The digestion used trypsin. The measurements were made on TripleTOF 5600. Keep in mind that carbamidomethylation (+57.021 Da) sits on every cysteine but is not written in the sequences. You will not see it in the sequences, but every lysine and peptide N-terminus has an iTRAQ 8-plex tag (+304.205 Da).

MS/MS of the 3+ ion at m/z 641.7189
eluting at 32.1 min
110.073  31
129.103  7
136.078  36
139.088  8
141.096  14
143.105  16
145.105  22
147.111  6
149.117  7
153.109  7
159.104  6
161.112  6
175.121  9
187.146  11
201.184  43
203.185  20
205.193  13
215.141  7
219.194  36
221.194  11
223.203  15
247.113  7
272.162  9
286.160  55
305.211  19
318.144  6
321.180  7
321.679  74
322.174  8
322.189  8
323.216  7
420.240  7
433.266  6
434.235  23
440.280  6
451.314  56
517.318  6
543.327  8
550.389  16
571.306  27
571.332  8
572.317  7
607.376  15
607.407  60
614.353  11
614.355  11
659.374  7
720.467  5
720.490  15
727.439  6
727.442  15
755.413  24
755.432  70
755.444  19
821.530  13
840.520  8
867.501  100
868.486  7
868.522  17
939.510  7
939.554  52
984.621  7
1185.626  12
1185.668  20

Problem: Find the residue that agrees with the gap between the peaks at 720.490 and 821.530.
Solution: The separation is 101.040, consistent with threonine (T) at residue mass 101.048.

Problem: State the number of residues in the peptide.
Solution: 12 residues in total.

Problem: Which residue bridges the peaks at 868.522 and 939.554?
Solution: For a gap of 71.032, the match is alanine (A), with residue mass 71.037.

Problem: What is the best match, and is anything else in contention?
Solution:
1) EHALLAYTLGVK (prob. 0.99)

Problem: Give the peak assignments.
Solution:
110.073: imm H
136.078: imm Y
187.146: TL-CO internal
215.141: TL internal
286.160: b(2)++
305.211: tag ion
321.679: b(3)++
322.189: HAL internal
451.314: y(1)
543.327: a(2)
550.389: y(2)
571.306: b(2)
607.407: y(3)
614.355: a(3)
720.490: y(4)
727.439: a(4)
755.432: b(4)
821.530: y(5)
840.520: a(5)
868.522: b(5)
939.554: b(6)
984.621: y(6)
1185.668: b(8)-H2O